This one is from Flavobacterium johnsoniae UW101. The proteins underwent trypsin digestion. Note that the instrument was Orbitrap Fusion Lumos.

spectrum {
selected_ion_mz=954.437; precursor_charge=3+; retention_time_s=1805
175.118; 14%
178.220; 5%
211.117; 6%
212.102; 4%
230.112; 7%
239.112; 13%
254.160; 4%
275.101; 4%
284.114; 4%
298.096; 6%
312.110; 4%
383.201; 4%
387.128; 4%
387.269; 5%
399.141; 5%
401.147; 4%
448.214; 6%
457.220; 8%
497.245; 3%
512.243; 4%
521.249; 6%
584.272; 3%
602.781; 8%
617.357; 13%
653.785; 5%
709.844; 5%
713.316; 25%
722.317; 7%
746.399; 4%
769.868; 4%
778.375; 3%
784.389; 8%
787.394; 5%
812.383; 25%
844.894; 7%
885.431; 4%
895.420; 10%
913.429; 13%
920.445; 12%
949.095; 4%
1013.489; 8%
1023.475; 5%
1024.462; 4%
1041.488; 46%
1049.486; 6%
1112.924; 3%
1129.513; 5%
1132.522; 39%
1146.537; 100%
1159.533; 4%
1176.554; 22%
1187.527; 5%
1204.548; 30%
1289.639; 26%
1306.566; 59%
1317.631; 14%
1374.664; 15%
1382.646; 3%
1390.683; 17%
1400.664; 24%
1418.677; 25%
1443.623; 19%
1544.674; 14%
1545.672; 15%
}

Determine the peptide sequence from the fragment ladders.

Neutral precursor mass: 2860.289 Da, from m/z 954.437 at charge 3+.

y ions in order from the C-terminus, measured from water plus a proton (19.018):
y1 175.118: +156.100 = R
y3 387.269: +212.151 = a gap consistent with L/I + V
y5 617.357: +230.088 = a gap consistent with E + T
y6 746.399: +129.042 = E
y(n) 920.445: +174.046 = perhaps S + S
y(n) 1049.486: +129.041 = E
y(n) 1146.537: +97.051 = P
y(n) 1306.566: +160.029 = C(+57.02)
y(n) 1443.623: +137.057 = H
y(n) 1544.674: +101.051 = T
MH+ - last y ion: 1316.62 = a gap that this step does not resolve

b series | from N-terminus | start H+ (1.007):
b2 254.160: +253.153 = a gap consistent with P + R
b3 383.201: +129.041 = E
b4 497.245: +114.044 = N
b5 584.272: +87.027 = S
b6 713.316: +129.044 = E
b7 812.383: +99.067 = V
b8 913.429: +101.046 = T
b9 1041.488: +128.059 = Q
b10 1204.548: +163.060 = Y
b11 1317.631: +113.083 = L/I
b12 1418.677: +101.046 = T

Sequence with mass gaps: (253.153 Da)ENSEVTQYLTHC[Carbamidomethyl]PE(174.046 Da)E(230.088 Da)(212.151 Da)R. L = Leu or Ile.

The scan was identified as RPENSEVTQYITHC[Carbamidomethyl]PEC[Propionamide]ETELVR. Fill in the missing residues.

- RP: calculated 253.154, observed 253.153
- C[Propionamide]: calculated 174.046, observed 174.046
- TE: calculated 230.090, observed 230.088
- LV: calculated 212.152, observed 212.151
Whole peptide: calculated 2860.312 Da, measured 2860.289.

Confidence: 90%
Fragment annotation: y1+ (175.118); int. TH-CO (211.117); int. TQ-H2O (212.102); int. TQ (230.112); int. TH (239.112); b2+ (254.160); int. HC[Carbamidomethyl] (298.096); b3+ (383.201); int. C[Carbamidomethyl]PE (387.128); y3+ (387.269); int. THC[Carbamidomethyl] (399.141); int. PEC[Propionamide] (401.147); b8-H2O++ (448.214); b8++ (457.220); b4+ (497.245); b9-H2O++ (512.243); b9++ (521.249); b5+ (584.272); b10++ (602.781); y5+ (617.357); y10++ (653.785); b12++ (709.844); b6+ (713.316); y11++ (722.317); y6+ (746.399); b13++ (778.375); a7+ (784.389); b7+ (812.383); a8+ (885.431); b8-H2O+ (895.420); b8+ (913.429); y7+ (920.445); a9+ (1013.489); b9-H2O+ (1023.475); b9-NH3+ (1024.462); b9+ (1041.488); y8+ (1049.486); y9-NH3+ (1129.513); y9+ (1146.537); a10+ (1176.554); b10-NH3+ (1187.527); b10+ (1204.548); a11+ (1289.639); y10+ (1306.566); b11+ (1317.631); a12+ (1390.683); b12-H2O+ (1400.664); b12+ (1418.677); y11+ (1443.623); y12+ (1544.674); y12+ isotope (1545.672)